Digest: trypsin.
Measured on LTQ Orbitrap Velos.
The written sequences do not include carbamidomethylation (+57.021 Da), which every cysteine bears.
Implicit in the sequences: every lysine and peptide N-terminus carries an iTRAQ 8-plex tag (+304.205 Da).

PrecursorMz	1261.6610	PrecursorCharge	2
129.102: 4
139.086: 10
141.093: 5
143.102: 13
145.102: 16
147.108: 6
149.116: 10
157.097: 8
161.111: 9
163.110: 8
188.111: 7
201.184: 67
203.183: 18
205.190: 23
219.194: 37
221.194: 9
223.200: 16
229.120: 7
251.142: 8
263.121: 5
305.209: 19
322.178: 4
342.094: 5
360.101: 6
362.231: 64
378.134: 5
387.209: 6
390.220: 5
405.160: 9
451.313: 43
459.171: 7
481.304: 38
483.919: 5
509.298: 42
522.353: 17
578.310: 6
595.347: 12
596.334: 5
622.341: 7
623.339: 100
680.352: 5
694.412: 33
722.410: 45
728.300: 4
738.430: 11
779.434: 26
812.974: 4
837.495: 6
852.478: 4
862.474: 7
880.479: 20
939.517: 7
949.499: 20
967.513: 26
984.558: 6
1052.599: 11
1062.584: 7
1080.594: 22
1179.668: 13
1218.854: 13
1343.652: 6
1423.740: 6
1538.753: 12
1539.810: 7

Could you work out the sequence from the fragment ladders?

Taking the precursor at m/z 1261.6610 with its charge of 2+, we get a neutral mass of 2521.307 Da.

y-ion ladder, read starting at the C-terminus, from H2O plus a proton (19.018):
y1 451.313: +432.295 = K(+304.21)
y2 522.353: +71.040 = A
y4 738.430: +216.077 = a gap that may be D + T, or E + S (this step gives no order)
y5 837.495: +99.065 = V
y6 984.558: +147.063 = F
y? 1343.652: +359.094 = an unassigned stretch
Between the last y ion and the whole peptide (MH+): 1178.66 = an unassigned stretch

b ladder from the N-terminus, baseline proton = 1.007:
b1 362.231: +361.224 = G with the terminal +304.21
b2 509.298: +147.067 = F
b3 623.339: +114.041 = N
b4 722.410: +99.071 = V
b5 779.434: +57.024 = G
b6 880.479: +101.045 = T
b7 967.513: +87.034 = S
b8 1080.594: +113.081 = L/I
b9 1179.668: +99.074 = V
b11 1423.740: +244.072 = a gap that may be D + E, or M(+15.99) + P (this step gives no order)
b12 1538.753: +115.013 = D

The steps fix GFNVGTSLV[244.072 Da]DFV[216.077 Da]AK, where a mass stands for residues that they leave open. I and L are not distinguished.

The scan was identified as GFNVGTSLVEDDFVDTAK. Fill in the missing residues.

The gap of 244.072 is ED, calculated 244.070.
The gap of 216.077 is DT, calculated 216.075.
Total: 2521.316 Da calculated, 2521.307 Da from the precursor.

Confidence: very high
Fragment matches:
  129.102 int(VG-28)
  157.097 int(VG)
  305.209 whole tag
  342.094 int(EDD-18)
  360.101 int(EDD)
  362.231 b1
  451.313 y1
  459.171 int(VEDD)
  481.304 a2
  509.298 b2
  522.353 y2
  595.347 a3
  623.339 b3
  694.412 a4
  722.410 b4
  738.430 y4
  779.434 b5
  837.495 y5
  852.478 a6
  862.474 b6-18
  880.479 b6
  939.517 a7
  949.499 b7-18
  967.513 b7
  984.558 y6
  1052.599 a8
  1062.584 b8-18
  1080.594 b8
  1179.668 b9
  1343.652 y9
  1423.740 b11
  1538.753 b12